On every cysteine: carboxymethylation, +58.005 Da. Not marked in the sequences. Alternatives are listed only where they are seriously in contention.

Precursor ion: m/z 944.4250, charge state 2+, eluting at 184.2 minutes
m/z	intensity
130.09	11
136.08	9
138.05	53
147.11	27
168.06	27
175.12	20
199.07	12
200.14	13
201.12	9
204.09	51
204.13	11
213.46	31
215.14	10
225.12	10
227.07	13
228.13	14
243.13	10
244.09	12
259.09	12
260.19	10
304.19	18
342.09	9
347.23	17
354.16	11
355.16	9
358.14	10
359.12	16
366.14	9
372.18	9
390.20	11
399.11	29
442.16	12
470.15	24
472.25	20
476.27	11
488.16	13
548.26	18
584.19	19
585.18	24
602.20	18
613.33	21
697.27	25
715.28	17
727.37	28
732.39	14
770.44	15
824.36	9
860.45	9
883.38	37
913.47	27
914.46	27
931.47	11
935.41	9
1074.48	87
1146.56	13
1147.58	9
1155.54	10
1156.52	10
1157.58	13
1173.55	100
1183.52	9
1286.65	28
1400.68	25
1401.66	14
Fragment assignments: 130.09 is y1-NH3, 147.11 is y1, 200.14 is internal-NI-CO, 201.12 is internal-SL, 227.07 is b2-H2O, 228.13 is internal-NI, 244.09 is internal-DGA, 260.19 is y2, 342.09 is b3-H2O, 347.23 is y3, 358.14 is internal-DGAN, 399.11 is b4-H2O, 470.15 is b5-H2O, 476.27 is y4, 488.16 is b5, 584.19 is b6-H2O, 585.18 is b6-NH3, 602.20 is b6, 613.33 is y5, 697.27 is b7-H2O, 715.28 is b7, 727.37 is y6, 913.47 is y8, 935.41 is precursor-H2O++, 1074.48 is y9, 1155.54 is y10-H2O, 1156.52 is y10-NH3, 1173.55 is y10, 1286.65 is y11, 1400.68 is y12
Candidate: EDDGANIVCSVNHESLK - 99%
Modified residues: only the fixed ones
Calculated mass: 1886.8316 Da
Mass error: +2.0 ppm
Share of listed intensity explained: 54%
Backbone bonds with an ion: 11 of 16
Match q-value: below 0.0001

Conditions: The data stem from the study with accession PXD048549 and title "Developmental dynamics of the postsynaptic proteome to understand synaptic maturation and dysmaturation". Species in the dataset: Callithrix jacchus and Mus musculus. Conditions of this sample: health: normal; time: adult; extract: postsynaptic density fraction. Cleavage enzyme: trypsin. Which instrument and fragmentation? Q Exactive HF-X and HCD.